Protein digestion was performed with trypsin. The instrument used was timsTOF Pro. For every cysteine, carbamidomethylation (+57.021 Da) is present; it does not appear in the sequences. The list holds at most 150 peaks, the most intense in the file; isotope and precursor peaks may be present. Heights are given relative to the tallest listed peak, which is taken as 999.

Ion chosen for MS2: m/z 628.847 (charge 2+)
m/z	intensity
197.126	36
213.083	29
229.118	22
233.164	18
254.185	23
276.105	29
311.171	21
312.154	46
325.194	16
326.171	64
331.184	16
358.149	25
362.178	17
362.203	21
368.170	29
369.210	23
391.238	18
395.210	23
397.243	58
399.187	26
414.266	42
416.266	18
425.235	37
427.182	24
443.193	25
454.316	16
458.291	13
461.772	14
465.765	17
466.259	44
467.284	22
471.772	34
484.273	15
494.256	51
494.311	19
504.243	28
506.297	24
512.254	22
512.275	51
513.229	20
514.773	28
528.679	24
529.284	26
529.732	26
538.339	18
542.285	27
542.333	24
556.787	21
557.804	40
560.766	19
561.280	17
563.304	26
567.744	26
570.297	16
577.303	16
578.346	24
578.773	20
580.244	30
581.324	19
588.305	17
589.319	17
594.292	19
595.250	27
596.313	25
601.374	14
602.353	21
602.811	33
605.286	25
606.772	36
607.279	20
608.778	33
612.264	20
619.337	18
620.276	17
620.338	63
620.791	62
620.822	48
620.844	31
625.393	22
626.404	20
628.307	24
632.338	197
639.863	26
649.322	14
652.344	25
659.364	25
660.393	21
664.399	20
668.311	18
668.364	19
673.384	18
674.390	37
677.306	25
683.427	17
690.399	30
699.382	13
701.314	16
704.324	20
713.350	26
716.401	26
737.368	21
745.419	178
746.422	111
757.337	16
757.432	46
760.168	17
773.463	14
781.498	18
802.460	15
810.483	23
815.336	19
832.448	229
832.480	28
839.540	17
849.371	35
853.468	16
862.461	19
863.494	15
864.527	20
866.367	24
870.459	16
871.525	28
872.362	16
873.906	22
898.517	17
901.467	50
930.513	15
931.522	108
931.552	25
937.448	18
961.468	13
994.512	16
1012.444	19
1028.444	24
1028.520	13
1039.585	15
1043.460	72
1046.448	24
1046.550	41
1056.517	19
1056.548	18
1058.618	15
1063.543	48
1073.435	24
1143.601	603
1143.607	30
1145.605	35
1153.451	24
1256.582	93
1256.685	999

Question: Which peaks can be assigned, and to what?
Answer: 632.338: y6; 745.419: y7; 832.448: y8; 931.522: y9; 466.259: y9²⁺; 1046.550: y10; 1143.601: y11; 326.171: b3; 425.235: b4; 512.275: b5; 514.773: y10-H2O²⁺; 563.304: y11-H2O²⁺; 494.256: b5-H2O; 397.243: a4; 484.273: a5; 620.338: parent-NH3²⁺; 1256.685: parent; 312.154: int PDV; 399.187: int PDVS; 620.844: parent-NH3²⁺ 13C; 746.422: y7 13C

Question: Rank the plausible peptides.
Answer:
* LPDVSIGESIAR (confidence 99%)

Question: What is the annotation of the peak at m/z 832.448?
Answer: Identity of m/z 832.448: y8 - the last 8 residues (SIGESIAR), charge 1+.

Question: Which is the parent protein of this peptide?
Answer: TonB-dependent receptor (CCNA_01830, A0A0H3CAE7), residues 88 to 99.

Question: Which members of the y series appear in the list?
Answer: y6, y7, y8, y9, y10 and y11.